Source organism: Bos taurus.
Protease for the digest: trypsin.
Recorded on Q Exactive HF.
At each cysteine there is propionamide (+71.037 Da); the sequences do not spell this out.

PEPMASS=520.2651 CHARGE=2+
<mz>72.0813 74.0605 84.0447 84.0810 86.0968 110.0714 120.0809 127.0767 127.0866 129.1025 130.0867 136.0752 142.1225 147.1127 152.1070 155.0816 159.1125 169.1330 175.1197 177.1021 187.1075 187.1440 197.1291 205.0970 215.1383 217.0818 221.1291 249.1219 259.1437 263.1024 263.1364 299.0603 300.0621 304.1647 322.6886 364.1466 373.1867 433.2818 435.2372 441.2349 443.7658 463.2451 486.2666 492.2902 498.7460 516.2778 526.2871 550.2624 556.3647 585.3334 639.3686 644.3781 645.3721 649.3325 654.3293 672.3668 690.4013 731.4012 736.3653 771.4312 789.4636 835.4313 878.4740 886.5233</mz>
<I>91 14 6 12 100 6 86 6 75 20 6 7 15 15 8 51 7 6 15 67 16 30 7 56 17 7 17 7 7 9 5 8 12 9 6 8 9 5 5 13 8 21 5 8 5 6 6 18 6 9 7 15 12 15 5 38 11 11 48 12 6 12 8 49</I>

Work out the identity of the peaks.
ion	m/z
Imm-L/I	86.0968
Imm-V	72.0813
Imm-F	120.0809
a2	177.1021
b2	205.0970
y6	736.3653
y6-CH4SO	672.3668
y4	550.2624
internal VS	187.1075
y1	175.1197
y5	649.3325
y7-CH4SO	771.4312
y7	835.4313
y5-CH4SO	585.3334
b4-H2O	373.1867
b3	304.1647
internal VS-CO	159.1125
y3	435.2372
y4-CH4SO	486.2666

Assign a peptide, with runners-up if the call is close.
GFVSVDM[+15.9949]IR (0.99)